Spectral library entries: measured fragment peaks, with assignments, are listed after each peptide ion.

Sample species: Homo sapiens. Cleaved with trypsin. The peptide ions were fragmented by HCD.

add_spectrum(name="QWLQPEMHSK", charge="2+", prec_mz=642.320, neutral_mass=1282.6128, mz_array=[101.072,110.072,130.065,175.119,234.145,242.150,257.124,269.140,270.124,282.145,287.150,297.134,298.119,315.145,326.146,341.182,369.177,371.204,383.207,410.219,411.203,420.188,428.229,495.202,502.244,538.278,580.321,582.235,607.285,624.310,632.839,633.309,710.330,728.340,838.389,839.372,856.398,895.413,969.483], intensity_array=[2.1,1.9,1.2,2.5,1.7,2.0,1.6,1.7,2.4,1.4,4.0,2.6,2.0,2.7,1.5,1.9,2.5,2.2,1.3,1.4,3.0,1.0,3.3,1.1,2.1,2.8,18.3,1.1,1.0,100.0,2.8,10.0,1.8,21.7,1.8,4.3,1.2,1.1,6.1], annotation=["a(1)","imm H","","","y(2)","","","","","","a(2)","b(2)-H2O","b(2)-NH3","b(2)","","","","y(3)","","b(3)-H2O","b(3)-NH3","y(7)-NH3++","b(3)","int. PEMH","y(4)","b(4)-H2O","","int. PEMHS","","","","p-H2O++","y(6)-H2O","y(6)","y(7)-H2O","y(7)-NH3","y(7)","b(7)-H2O","y(8)"])
Conf.: fairly high

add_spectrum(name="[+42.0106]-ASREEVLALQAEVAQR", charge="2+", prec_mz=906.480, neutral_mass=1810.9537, mz_array=[175.119,214.155,224.140,242.151,269.125,323.208,341.220,357.189,469.206,473.284,474.278,553.813,598.248,605.825,610.348,615.274,673.368,697.316,714.343,766.435,767.437,801.429,827.427,888.475,897.485,897.981,898.468,914.515,985.549,1011.555,1098.632,1099.620,1105.610,1106.617,1139.610,1197.701,1219.692,1326.734,1339.690,1637.865], intensity_array=[57.8,21.1,16.9,34.7,19.5,21.0,44.5,34.5,28.2,66.8,16.5,21.2,32.2,17.7,20.1,46.7,20.7,30.4,20.3,16.2,18.5,19.9,28.1,17.1,34.8,64.3,62.8,27.1,39.9,33.5,43.4,24.0,54.7,100.0,16.3,30.4,19.9,15.9,45.5,17.6], annotation=["y(1)","int. LQ-CO","","int. LQ","","","","b(3)","b(4)-NH3","y(4)","","","b(5)-NH3","b(11)++","","b(5)","y(6)","b(6)-NH3","b(6)","","","y(7)","b(7)","","p-H2O++","p-NH3++","b(8)","y(8)","y(9)","b(9)","y(10)","","","","b(10)","y(11)","","y(12)","b(12)","b(15)"])
Conf.: fairly high

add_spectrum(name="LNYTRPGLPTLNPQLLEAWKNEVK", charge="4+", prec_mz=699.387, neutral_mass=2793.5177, mz_array=[211.108,226.118,228.134,237.123,246.181,339.203,426.233,489.266,557.304,617.362,627.347,670.868,706.401,727.902,784.927,785.416,802.120,802.430,803.436,841.463,856.472,870.482,874.480,875.472,887.502,888.801,894.484,894.819,898.476,915.503,941.014,950.530,1003.521,1113.600,1116.606,1227.654,1229.666,1230.687,1341.726,1454.799], intensity_array=[20.7,44.9,55.8,39.6,29.9,20.7,21.3,22.1,16.6,23.5,22.9,9.7,19.6,100.0,25.6,39.7,16.3,37.7,39.6,16.1,46.6,16.3,32.0,19.6,30.3,17.9,20.2,42.0,40.8,65.9,23.1,20.0,51.5,46.6,47.0,18.1,29.5,25.7,10.1,29.9], annotation=["b(2)-NH3","int. PQ","b(2)","","y(2)","int. PQL","int. PTLN","y(4)","b(10)++","y(5)","y(16)+++","b(12)++","","y(12)++","y(13)++","","y(21)+++","b(7)","y(6)","y(14)++","y(22)+++","","y(7)","","b(16)-H2O++","","y(23)+++","y(23)+++ isotope","b(8)-NH3","b(8)","","","y(8)","b(10)","y(9)","","","","","y(12)"])
Conf.: high